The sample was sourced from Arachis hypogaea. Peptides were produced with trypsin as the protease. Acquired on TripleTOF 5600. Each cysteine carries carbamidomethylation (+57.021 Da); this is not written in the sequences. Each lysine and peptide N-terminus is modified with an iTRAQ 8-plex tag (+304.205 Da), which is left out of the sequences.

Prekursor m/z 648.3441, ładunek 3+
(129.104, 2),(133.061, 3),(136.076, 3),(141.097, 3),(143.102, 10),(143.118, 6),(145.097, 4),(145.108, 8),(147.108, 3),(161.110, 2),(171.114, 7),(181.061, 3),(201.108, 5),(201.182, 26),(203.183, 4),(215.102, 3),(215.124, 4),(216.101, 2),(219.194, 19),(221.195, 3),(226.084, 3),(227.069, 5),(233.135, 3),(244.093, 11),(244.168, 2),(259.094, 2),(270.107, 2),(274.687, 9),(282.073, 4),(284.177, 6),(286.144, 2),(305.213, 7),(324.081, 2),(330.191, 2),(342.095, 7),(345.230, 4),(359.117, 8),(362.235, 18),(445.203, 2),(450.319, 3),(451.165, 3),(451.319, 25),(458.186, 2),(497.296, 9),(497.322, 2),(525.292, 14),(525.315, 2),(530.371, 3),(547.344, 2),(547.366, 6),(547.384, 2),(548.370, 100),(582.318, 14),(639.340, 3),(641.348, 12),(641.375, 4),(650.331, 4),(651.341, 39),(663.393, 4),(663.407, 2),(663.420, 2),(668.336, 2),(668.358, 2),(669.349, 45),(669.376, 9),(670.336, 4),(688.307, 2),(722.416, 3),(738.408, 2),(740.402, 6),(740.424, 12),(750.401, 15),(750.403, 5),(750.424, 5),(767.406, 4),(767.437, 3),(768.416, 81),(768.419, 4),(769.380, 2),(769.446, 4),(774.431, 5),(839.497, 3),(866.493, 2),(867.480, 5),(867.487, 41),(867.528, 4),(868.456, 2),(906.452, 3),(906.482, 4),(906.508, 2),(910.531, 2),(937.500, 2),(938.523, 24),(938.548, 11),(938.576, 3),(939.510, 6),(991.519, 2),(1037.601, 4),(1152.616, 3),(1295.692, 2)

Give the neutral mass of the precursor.
1942.010 Da, obtained as 3 × (m/z − 1.00728).

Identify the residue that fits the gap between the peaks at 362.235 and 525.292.
The gap comes to 163.057. The residue that fits is tyrosine (Y), residue mass 163.063.

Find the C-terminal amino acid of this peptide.
Lysine (K).

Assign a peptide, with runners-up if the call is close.
GYGSVVAVDQDPK [firm, 99%]

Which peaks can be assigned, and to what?
451.319 [y1], 548.370 [y2], 274.687 [y2²⁺], 663.393 [y3], 906.482 [y5], 362.235 [b1], 525.292 [b2], 582.318 [b3], 669.349 [b4], 768.419 [b5], 867.487 [b6], 938.523 [b7], 1037.601 [b8], 1152.616 [b9], 774.431 [y4-NH3], 651.341 [b4-H2O], 750.403 [b5-H2O], 497.296 [a2], 740.424 [a5], 839.497 [a6], 910.531 [a7], 143.118 [internal-VA-CO], 171.114 [internal-VA], 215.102 [internal-VD], 244.093 [internal-DQ], 359.117 [internal-DQD], 458.186 [internal-VDQD], 136.076 [imm Y], 305.213 [intact tag]